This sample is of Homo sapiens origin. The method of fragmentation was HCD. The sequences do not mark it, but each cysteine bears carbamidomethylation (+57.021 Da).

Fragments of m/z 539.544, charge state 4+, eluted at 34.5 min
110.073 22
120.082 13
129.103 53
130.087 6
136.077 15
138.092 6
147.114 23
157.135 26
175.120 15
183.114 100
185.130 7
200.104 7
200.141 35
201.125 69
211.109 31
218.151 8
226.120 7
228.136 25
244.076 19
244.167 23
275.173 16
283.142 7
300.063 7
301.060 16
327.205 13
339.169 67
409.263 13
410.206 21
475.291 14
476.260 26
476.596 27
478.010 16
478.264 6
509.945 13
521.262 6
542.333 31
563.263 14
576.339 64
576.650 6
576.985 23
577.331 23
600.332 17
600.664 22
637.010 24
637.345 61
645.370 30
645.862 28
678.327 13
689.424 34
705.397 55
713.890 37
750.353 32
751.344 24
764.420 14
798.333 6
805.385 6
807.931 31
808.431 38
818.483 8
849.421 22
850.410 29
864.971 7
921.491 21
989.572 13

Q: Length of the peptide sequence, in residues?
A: Peptide length = 22 residues.

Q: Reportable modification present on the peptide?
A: No reportable modification.

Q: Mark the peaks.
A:
m/z 147.114: y1+
m/z 218.151: y2+
m/z 275.173: y3+
m/z 138.092: y3++
m/z 475.291: y5+
m/z 576.339: y6+
m/z 689.424: y7+
m/z 409.263: y8++
m/z 989.572: y10+
m/z 713.890: y15++
m/z 476.260: y15+++
m/z 764.420: y16++
m/z 509.945: y16+++
m/z 807.931: y17++
m/z 576.650: y18+++
m/z 600.332: y19+++
m/z 129.103: y1-H2O+
m/z 130.087: y1-NH3+
m/z 200.141: y2-H2O+
m/z 211.109: b2-H2O+
m/z 339.169: b3-H2O+
m/z 410.206: b4-H2O+
m/z 849.421: b8-NH3+
m/z 201.125: a2+
m/z 110.073: Imm-H
m/z 476.596: y15+++ isotope
m/z 600.664: y19+++ isotope
m/z 808.431: y17++ isotope

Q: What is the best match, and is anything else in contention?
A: EVQAISTHGGSVGDKITSLGAK
Est. probability: 99%

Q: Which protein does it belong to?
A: Asialoglycoprotein receptor 2 (ASGR2, P07307), residues 110 to 131.

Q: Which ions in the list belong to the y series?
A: y1, y2, y3, y5, y6, y7, y8, y10, y15, y16, y17, y18 and y19.

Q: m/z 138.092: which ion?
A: The ion y3++ gives the peak at m/z 138.092; it corresponds to the last 3 residues (GAK), charge 2+.